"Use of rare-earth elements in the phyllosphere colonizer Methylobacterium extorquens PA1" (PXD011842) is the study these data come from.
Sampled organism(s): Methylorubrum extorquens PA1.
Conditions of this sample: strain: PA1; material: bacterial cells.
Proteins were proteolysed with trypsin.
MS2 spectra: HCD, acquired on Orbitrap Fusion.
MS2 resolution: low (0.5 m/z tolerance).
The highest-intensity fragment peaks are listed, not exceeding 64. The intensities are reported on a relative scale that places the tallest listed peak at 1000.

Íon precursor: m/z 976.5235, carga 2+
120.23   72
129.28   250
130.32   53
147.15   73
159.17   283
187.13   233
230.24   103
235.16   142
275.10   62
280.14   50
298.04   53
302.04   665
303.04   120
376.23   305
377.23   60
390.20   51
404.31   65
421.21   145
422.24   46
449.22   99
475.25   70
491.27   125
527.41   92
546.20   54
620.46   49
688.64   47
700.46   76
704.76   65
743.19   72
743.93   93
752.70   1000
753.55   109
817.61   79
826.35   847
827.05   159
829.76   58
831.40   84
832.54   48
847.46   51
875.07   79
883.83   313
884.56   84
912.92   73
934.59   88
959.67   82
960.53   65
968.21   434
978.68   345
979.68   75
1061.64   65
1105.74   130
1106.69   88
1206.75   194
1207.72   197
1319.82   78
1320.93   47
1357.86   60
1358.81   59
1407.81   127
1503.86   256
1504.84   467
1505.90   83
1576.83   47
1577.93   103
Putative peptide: SVDFPSLTKPLFEDTKK (prob. 0.99)
Calculated monoisotopic mass: 1951.0302 Da
Precursor mass error: +1.1 ppm
Explained intensity: 54%
Cleavages seen: 12 of 16
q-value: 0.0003
Source protein: Serine--glyoxylate aminotransferase (KEC54_10185, A0AAX3WMZ9)
Protein positions: 37-53
Neutral mass: 1951.032 Da
Assigned peaks: y1 +K 147.15, y2 +K 275.10, y3 +T 376.23, y4 +D 491.27, y5 +E 620.46, y9 1105.74, y10 +T 1206.75, y11 +L 1319.82, y13 +PS 1503.86, y13^2 752.70, y14^2 +F 826.35, y15^2 +D 883.83, b2 +SV 187.13, b3 +D 302.04, b4 +F 449.22, b5 +P 546.20, b8 +SLT 847.46, b14 1576.83, a2 159.17, a4 421.21, F immonium 120.23, y3 13C 377.23, y9 13C 1106.69, y11 13C 1320.93